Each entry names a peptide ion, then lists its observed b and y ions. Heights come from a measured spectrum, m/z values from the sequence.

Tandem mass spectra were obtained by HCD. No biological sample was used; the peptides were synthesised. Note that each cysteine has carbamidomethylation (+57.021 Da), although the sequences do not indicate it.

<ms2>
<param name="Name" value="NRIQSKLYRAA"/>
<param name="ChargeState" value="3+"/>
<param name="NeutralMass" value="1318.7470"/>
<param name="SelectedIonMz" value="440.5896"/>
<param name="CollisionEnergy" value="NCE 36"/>
<MZ>593.341 480.257 271.151 512.294 384.235 599.326 721.436 808.468 727.421 300.167 317.193 420.756 161.092</MZ>
<relInt>100 68 32 26 25 18 13 13 11 8 6 6 3</relInt>
<assignment>"y5" "y4" "b2" "b4" "b3" "b5" "y6" "y7" "b6" "b5++" "y3" "b7++" "y2"</assignment>
</ms2>

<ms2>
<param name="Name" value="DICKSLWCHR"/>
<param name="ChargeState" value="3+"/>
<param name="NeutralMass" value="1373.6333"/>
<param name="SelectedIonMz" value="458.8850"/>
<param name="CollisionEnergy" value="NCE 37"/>
<MZ>858.404 472.209 658.288 175.119 312.178 771.372 573.768 493.753 229.118 604.276 389.149 986.499 329.648 156.593 236.608 429.706 517.244 386.190 630.310 717.360</MZ>
<relInt>100 88 74 58 37 37 13 11 9 8 7 6 5 3 3 3 3 2 2 1</relInt>
<assignment>"y6" "y3" "y4" "y1" "y2" "y5" "y8++" "y7++" "b2" "b5" "b3" "y7" "y4++" "y2++" "y3++" "y6++" "b4" "y5++" "y9++" "b6"</assignment>
</ms2>

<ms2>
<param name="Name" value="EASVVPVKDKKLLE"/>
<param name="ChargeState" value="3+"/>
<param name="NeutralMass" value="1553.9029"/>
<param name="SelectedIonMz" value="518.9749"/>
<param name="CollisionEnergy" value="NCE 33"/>
<MZ>535.334 584.869 677.919 1069.662 261.145 873.540 634.403 713.437 148.060 288.119 437.274 745.445 630.419 463.253 486.808 502.324 201.087 972.609 704.432 374.229 387.187</MZ>
<relInt>100 37 25 19 10 10 9 9 7 6 6 6 5 4 4 4 3 3 2 1 1</relInt>
<assignment>"y9++" "y10++" "y12++" "y9" "y2" "y7" "y11++" "y13++" "y1" "b3" "y7++" "y6" "y5" "b9++" "y8++" "y4" "b2" "y8" "b13++" "y3" "b4"</assignment>
</ms2>

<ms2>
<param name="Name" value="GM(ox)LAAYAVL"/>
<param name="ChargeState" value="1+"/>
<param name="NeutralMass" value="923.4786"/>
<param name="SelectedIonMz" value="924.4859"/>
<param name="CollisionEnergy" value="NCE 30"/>
<MZ>460.222 389.185 318.148 205.064 694.323 623.286 231.170 793.391</MZ>
<relInt>100 99 97 80 70 61 28 22</relInt>
<assignment>"b5" "b4" "b3" "b2" "b7" "b6" "y2" "b8"</assignment>
</ms2>